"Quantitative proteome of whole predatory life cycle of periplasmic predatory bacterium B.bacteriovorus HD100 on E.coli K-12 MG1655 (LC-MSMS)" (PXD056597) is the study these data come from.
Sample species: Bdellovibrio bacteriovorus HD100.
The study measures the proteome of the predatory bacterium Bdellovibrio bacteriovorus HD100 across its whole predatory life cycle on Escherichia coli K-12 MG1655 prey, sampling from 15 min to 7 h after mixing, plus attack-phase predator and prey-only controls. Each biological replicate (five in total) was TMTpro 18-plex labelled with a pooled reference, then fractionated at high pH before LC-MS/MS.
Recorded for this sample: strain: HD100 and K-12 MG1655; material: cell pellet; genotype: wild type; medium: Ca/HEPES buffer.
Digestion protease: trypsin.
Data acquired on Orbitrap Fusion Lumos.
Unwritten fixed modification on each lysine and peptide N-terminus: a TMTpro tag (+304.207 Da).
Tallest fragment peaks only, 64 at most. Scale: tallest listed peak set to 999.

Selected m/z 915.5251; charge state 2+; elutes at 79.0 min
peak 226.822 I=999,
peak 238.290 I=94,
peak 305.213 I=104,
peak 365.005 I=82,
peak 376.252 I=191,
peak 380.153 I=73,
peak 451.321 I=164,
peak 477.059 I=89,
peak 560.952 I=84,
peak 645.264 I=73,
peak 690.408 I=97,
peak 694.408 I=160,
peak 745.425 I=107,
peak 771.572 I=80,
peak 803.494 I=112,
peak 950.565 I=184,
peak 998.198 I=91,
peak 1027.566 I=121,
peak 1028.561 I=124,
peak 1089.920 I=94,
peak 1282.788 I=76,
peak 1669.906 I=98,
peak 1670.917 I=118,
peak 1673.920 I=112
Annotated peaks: 451.32 is y1, 694.41 is y3, 376.25 is b1, 690.41 is b4, 803.49 is b5, 950.57 is b6, 305.21 is whole tag
Best hit: AVNTLFWNEK, 0.99
Mods: only the fixed ones; Molecular formula: C73[13C]14H134N16[15N]4O22; Precursor mass error: +1.3 ppm; Explained intensity: 29%; From protein: Shikimate synthase (aroK, Q6MHP6); Protein positions: 455-464; Protein's organism: Bdellovibrio bacteriovorus; Order not fixed by the main ion series: V2-T4, N8-E9